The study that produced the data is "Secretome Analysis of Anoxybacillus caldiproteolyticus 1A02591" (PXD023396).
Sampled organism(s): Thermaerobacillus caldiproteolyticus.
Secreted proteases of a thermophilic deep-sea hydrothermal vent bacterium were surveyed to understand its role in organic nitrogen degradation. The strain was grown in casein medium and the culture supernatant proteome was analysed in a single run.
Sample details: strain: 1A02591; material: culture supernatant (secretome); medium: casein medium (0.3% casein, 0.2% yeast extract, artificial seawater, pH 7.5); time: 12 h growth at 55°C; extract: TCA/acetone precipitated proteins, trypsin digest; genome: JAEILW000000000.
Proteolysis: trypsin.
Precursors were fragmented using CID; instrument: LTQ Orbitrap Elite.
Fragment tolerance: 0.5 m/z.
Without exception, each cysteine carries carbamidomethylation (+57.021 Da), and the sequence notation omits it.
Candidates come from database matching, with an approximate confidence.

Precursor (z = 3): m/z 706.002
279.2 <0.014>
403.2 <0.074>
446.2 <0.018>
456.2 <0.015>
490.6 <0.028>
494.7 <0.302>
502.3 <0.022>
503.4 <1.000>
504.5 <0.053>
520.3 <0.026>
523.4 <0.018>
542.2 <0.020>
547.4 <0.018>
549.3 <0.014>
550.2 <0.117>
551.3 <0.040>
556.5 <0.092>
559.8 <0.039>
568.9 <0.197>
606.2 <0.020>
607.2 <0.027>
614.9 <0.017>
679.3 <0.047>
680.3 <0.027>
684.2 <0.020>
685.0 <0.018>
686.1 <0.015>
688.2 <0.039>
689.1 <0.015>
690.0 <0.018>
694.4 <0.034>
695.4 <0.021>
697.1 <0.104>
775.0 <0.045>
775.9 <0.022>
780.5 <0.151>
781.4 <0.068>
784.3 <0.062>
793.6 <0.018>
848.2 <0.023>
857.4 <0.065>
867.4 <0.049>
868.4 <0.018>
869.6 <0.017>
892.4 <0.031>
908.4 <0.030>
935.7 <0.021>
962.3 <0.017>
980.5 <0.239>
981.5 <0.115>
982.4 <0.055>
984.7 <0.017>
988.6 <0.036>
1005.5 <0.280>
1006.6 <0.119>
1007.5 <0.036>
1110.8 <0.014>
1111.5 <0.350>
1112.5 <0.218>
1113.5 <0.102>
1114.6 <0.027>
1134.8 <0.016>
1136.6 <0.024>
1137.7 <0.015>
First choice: MDYKDTLLMPQTEFPMR (99%)
PTMs: none
Molecular formula: C93H146N22O28S3
Calculated monoisotopic mass: 2114.9839 Da
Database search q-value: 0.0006
From protein: Isoleucine--tRNA ligase (ileS, A0A7V9Z528)
Location: 1-17
Precursor neutral mass: 2114.984 Da
Matched peaks: 503.4 -> y8^2+; 1111.5 -> b9; 494.7 -> y8-18^2+ or y8-17^2+; 1005.5 -> y8; 980.5 -> b8; 1112.5 -> b9 M+1; 568.9 -> y9^2+; 780.5 -> y6; 1006.6 -> y8 M+1; 550.2 -> y4; 981.5 -> b8 M+1; 556.5 -> b9^2+; 403.2 -> y3; 781.4 -> y6 M+1; 857.4 -> b14^2+; 867.4 -> b7; 679.3 -> y5; 775.0 -> b13-18^2+; 551.3 -> y4 M+1; 559.8 -> y9-18^2+; 908.4 -> y7; 680.3 -> y5 M+1; 520.3 -> b4-18; 1136.6 -> y9; 935.7 -> y15^2+; 868.4 -> b7 M+1; 1137.7 -> y9 M+1